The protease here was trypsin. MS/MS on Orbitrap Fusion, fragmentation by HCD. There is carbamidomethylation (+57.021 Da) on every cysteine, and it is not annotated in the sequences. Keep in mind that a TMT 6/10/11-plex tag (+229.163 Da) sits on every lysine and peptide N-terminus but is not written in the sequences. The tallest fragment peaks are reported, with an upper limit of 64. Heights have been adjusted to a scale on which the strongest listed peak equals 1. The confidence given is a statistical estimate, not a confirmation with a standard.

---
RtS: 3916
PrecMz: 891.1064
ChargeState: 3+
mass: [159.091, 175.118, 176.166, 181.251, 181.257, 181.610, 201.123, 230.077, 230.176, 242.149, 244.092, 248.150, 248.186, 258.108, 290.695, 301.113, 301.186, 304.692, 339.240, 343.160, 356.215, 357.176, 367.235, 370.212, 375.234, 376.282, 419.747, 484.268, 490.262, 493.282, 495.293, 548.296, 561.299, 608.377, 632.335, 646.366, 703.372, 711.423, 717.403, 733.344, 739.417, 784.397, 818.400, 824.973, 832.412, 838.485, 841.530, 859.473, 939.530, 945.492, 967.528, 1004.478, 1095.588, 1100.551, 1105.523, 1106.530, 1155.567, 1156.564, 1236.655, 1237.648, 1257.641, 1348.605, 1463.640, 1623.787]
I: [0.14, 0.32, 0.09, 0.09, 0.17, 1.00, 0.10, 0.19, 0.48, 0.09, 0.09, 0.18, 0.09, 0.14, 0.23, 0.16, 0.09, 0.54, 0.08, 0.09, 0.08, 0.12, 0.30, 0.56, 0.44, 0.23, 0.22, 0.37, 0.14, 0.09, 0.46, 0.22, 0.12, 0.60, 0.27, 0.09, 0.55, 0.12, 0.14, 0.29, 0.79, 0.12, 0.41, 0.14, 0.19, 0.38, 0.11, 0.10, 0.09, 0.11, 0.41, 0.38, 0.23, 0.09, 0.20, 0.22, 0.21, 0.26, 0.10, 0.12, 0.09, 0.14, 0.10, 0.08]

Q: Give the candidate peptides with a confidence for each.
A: HQLMVEQLDNETWDAAADTVR
Conf.: high

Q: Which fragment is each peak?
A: b4 (739.42), b3 (608.38), b4^2 (370.21), y7 (703.37), b3^2 (304.69), b2 (495.29), y3 (375.23), y8 (818.40), b6 (967.53), y9 (1004.48), b5 (838.49), b6^2 (484.27), y1 (175.12), b1 (367.24), y6 (632.34), b7 (1095.59), b5^2 (419.75), b7^2 (548.30), y10 isotope (1106.53), y10 (1105.52), internal-DN (230.08), b2^2 (248.15), y4 (490.26), internal-EQ (258.11), W immonium (159.09), y12 (1348.61), a4 (711.42), y5 (561.30), internal-VEQ (357.18), internal-TV (201.12), y13 (1463.64), internal-QL (242.15), a6 (939.53), internal-LDN (343.16), internal-NE (244.09), a1 (339.24)

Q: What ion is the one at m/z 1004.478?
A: The ion y9 gives the peak at m/z 1004.478; it corresponds to the last 9 residues (WDAAADTVR), charge 1+.

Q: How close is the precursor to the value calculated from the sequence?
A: Compared with the calculated m/z (891.1043), the error amounts to +2.4 ppm.

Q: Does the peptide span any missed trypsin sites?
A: No missed cleavages.

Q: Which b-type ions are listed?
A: b1, b2, b3, b4, b5, b6 and b7.